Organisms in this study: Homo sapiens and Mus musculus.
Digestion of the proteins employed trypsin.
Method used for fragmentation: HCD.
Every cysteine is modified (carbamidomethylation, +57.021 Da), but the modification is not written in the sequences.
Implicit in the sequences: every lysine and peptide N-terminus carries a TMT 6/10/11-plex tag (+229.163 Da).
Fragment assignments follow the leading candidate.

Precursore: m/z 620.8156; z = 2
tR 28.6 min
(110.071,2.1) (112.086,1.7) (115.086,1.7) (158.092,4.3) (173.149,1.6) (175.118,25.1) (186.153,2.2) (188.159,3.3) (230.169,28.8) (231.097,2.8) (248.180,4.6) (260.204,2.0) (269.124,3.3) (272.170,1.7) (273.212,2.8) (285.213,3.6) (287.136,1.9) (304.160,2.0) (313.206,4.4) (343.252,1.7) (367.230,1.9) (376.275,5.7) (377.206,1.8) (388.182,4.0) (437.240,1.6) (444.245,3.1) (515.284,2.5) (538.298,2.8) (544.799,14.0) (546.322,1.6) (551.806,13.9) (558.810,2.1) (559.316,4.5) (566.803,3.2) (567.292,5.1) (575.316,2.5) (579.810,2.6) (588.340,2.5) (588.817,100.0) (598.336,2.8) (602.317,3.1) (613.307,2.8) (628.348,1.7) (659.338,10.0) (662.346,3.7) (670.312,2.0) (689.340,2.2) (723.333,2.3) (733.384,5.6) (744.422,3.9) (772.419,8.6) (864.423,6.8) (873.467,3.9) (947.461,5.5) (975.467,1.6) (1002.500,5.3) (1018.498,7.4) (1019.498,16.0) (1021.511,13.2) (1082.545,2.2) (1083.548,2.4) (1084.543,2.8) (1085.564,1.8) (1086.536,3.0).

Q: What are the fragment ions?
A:
175.12,y1
304.16,y2
575.32,y5
662.35,y6
733.38,y7
864.42,y8
377.21,b1
723.33,b5
158.09,y1-17
287.14,y2-17
388.18,y3-17
444.25,b2-64
515.28,b3-64
602.32,b4-64
659.34,b5-64
772.42,b6-64
873.47,b7-64
588.82,parent-64^2
112.09,Imm-R-17
230.17,whole tag

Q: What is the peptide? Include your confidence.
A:
#1 M[+15.9949]MASGLTER (high, 99%)